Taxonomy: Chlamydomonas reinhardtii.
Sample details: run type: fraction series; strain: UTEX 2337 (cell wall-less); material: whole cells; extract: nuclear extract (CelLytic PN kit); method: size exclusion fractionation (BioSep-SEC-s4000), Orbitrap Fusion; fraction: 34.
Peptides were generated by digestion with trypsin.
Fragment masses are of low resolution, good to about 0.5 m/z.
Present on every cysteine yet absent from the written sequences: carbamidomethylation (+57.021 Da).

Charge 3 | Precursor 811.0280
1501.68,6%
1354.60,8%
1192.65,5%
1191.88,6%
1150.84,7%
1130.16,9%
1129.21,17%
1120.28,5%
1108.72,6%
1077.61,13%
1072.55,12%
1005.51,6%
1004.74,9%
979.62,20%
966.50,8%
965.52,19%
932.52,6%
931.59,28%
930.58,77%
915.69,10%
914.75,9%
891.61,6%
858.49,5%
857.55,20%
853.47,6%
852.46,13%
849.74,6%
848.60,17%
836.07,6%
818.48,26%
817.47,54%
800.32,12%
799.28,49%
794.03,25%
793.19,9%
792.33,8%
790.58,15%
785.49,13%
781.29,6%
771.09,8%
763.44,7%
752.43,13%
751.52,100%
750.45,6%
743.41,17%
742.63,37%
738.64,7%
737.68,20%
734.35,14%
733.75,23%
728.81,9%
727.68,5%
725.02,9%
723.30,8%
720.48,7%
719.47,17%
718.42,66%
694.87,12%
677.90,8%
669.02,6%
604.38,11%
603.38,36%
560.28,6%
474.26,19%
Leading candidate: SKGDGDYEICDNFIVDEWLR, probability 0.99
Explained intensity: 68%; Backbone bonds with an ion: 13 of 19; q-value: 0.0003; Precursor neutral mass: 2430.062 Da; Order taken from the database: S1-K2, G3-D6, C10-N12
Peak annotations: 474.26: y3; 560.28: b6; 603.38: y4; 604.38: y4 isotope; 669.02: b12-H2O++; 677.90: b12++; 718.42: y5; 719.47: y5 isotope; 723.30: b7; 725.02: y11-H2O++; 733.75: y11++; 742.63: b13-H2O++; 751.52: b13++; 790.58: y12++; 817.47: y6; 818.48: y6 isotope; 848.60: b15-H2O++; 852.46: b8; 853.47: b8 isotope; 857.55: b15++; 930.58: y7; 931.59: y7 isotope; 965.52: b9; 966.50: b9 isotope; 979.62: b17++; 1072.55: b18++; 1077.61: y8; 1108.72: y18++; 1120.28: b19-H2O++; 1129.21: b19++; 1354.60: b12; 1501.68: b13